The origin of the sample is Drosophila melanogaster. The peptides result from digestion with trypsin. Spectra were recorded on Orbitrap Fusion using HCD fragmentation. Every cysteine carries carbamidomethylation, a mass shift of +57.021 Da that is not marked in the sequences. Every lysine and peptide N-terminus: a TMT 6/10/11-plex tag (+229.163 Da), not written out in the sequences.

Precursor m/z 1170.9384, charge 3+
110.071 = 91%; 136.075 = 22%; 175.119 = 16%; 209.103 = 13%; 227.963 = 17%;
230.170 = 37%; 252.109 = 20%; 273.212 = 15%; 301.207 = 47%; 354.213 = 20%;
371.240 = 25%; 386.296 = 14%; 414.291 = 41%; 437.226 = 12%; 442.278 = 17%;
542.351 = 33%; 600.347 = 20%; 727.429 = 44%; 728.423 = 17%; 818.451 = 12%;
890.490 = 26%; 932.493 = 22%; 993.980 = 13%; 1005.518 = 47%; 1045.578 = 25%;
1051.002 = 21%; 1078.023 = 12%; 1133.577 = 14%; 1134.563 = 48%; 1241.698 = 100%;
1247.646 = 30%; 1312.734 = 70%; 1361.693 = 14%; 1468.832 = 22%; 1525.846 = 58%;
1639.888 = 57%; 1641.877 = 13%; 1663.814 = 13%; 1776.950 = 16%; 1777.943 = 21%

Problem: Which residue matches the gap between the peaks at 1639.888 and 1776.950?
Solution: That is a gap of 137.062, so it matches histidine (H) (residue mass 137.059).

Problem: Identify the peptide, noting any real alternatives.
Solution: AIQGQYDQ[Deamidated]LGGSSQAHNGGVAPVLNFASAAPVR
Posterior probability: 98%

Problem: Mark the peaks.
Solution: 110.071: Imm-H, 136.075: Imm-Y, 175.119: y(1), 209.103: AH internal, 230.170: tag ion, 252.109: HN internal, 273.212: a(1), 301.207: b(1), 354.213: y(3)-17, 371.240: y(3), 386.296: a(2), 414.291: b(2), 442.278: y(4), 542.351: b(3), 600.347: y(6), 727.429: b(5), 818.451: y(8), 890.490: b(6), 932.493: y(9), 1005.518: b(7), 1045.578: y(10), 1134.563: b(8), 1241.698: y(12), 1247.646: b(9), 1312.734: y(13), 1361.693: b(11), 1468.832: y(15), 1525.846: y(16), 1639.888: y(17), 1663.814: b(14), 1776.950: y(18), 1777.943: y(18)+i

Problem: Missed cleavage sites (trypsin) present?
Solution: The peptide contains none.

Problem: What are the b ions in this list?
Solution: b1, b2, b3, b5, b6, b7, b8, b9, b11 and b14.